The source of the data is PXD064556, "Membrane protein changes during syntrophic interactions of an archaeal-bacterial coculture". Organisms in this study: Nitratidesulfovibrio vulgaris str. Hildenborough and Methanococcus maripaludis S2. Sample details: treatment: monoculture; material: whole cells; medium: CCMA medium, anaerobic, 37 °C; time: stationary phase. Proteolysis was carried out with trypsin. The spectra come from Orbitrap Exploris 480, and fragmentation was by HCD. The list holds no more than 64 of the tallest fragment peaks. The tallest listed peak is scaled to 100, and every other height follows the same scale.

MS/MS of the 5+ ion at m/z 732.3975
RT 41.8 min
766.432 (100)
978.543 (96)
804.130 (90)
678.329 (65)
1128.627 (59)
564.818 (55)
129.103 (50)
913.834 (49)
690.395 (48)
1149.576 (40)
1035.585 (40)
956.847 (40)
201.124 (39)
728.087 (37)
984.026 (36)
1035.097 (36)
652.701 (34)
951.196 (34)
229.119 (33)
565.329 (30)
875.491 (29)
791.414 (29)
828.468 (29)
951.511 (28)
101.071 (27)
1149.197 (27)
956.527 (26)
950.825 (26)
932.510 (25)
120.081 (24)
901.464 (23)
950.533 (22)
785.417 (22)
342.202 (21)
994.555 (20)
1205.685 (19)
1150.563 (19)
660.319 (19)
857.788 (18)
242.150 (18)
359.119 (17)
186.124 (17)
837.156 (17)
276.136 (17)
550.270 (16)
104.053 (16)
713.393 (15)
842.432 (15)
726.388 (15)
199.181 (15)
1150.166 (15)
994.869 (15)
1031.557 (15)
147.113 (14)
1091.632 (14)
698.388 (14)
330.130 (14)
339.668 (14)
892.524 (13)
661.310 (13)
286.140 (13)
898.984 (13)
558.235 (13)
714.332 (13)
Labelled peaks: y1 +K (147.11) | y8 (875.49) | y9 +G (932.51) | y11 +PV (1128.63) | y11²⁺ (564.82) | y17²⁺ (892.52) | y19²⁺ +GD (978.54) | y19³⁺ (652.70) | y20²⁺ +I (1035.10) | y20³⁺ (690.40) | y21²⁺ +L (1091.63) | y21³⁺ (728.09) | y22³⁺ +D (766.43) | y23²⁺ +L (1205.69) | y23³⁺ (804.13) | y24³⁺ +V (837.16) | y26³⁺ +DD (913.83) | y27³⁺ +Q (956.53) | b5 (550.27) | b6 +Q (678.33) | b7 +I (791.41) | y1-H2O (129.10) | b6-H2O (660.32) | b6-NH3 (661.31) | b8-H2O (901.46) | int. GK (186.12) | int. LD-CO (201.12) | int. LD (229.12) | int. QI (242.15) | int. FQ (276.14) | int. IGD (286.14) | int. DDV (330.13) | int. LDL (342.20) | int. QDD (359.12) | imm. Q (101.07) | imm. M (104.05) | imm. F (120.08)
Peptide: IGMTFQIQDDVLDLIGDQKTIGKPVGSDIVEGKK, probability 90%
PTMs: none | Formula: C161H269N41O53S | Calculated monoisotopic mass: 3656.9335 Da | Precursor mass error: +4.8 ppm | Intensity explained: 67% | Bond coverage: 15 of 33 | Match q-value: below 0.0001 | Taxon: Methanococcus maripaludis